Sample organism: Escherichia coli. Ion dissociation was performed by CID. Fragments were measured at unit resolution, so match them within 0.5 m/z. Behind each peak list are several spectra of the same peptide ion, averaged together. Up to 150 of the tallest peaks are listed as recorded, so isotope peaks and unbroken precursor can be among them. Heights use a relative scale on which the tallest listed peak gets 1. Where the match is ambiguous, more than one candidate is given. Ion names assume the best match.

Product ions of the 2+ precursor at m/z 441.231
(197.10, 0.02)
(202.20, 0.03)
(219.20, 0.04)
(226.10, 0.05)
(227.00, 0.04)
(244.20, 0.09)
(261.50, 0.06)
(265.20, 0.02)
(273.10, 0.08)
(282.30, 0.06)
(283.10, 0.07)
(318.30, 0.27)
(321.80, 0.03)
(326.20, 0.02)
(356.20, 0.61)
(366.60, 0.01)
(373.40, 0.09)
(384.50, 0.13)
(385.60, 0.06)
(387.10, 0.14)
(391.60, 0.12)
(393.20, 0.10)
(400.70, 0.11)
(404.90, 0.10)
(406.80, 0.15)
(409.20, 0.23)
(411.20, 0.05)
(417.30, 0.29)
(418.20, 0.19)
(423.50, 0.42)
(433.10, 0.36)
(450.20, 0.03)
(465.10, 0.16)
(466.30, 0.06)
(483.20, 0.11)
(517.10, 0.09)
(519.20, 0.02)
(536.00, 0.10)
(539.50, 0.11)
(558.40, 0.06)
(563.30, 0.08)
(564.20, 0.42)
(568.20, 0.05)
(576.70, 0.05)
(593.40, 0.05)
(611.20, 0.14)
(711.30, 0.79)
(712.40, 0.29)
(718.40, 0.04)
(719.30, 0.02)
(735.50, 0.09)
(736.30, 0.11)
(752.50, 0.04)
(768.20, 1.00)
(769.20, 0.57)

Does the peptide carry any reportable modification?
The answer is yes: oxidation on M4.

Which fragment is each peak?
y4+ = 417.30 | y5+ +M[+15.9949] = 564.20 | y6+ +F = 711.30 | y6++ = 356.20 | y7+ +G = 768.20 | b4+ = 465.10 | b7-NH3+ = 718.40 | y3+ or b3+ = 318.30 | parent-NH3++ = 433.10 | b4+ isotope = 466.30 | y6+ isotope = 712.40 | y7+ isotope = 769.20

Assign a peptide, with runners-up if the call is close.
IGFM[+15.9949]VGNK
ID confidence: 99%

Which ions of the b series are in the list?
b4.